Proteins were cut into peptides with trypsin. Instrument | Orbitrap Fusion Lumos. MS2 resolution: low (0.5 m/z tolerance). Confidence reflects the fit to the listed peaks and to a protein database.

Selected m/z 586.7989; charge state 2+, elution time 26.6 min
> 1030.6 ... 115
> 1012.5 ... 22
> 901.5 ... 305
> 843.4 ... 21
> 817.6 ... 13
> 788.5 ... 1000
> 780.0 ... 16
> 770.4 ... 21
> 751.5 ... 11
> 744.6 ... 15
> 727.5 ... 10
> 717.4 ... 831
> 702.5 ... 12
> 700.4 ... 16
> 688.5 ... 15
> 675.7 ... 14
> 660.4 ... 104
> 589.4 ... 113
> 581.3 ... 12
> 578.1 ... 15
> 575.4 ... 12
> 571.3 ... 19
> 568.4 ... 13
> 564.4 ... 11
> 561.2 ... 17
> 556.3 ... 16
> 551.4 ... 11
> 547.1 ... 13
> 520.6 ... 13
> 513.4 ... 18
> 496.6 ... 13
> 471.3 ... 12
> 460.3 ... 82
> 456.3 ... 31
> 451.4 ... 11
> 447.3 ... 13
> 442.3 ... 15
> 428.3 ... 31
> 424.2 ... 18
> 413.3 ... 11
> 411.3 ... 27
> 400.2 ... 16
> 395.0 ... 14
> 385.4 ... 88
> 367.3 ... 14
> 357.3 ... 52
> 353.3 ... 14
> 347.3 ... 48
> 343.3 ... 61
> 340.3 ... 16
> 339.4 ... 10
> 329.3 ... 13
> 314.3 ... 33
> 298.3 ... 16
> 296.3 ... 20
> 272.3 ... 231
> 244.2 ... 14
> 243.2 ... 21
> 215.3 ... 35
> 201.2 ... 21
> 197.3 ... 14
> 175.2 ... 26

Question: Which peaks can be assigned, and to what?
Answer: y1 +R (175.2), y3 +GD (347.3), y4 +I (460.3), y5 +E (589.4), y6 +A (660.4), y7 +G (717.4), y8 +A (788.5), y9 +I (901.5), y10 +E (1030.6), b4 (385.4), b5 +A (456.3), y8-H2O (770.4), y10-H2O (1012.5), a4 (357.3), a5 (428.3), b3 or y2-H2O (272.3)

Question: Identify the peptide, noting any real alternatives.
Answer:
#1 AAEIAGAEIGDR, 0.99

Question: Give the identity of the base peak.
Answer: The ion observed at m/z 788.5 is y8. It represents the last 8 residues (AGAEIGDR), charge 1+.

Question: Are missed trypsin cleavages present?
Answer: No missed sites.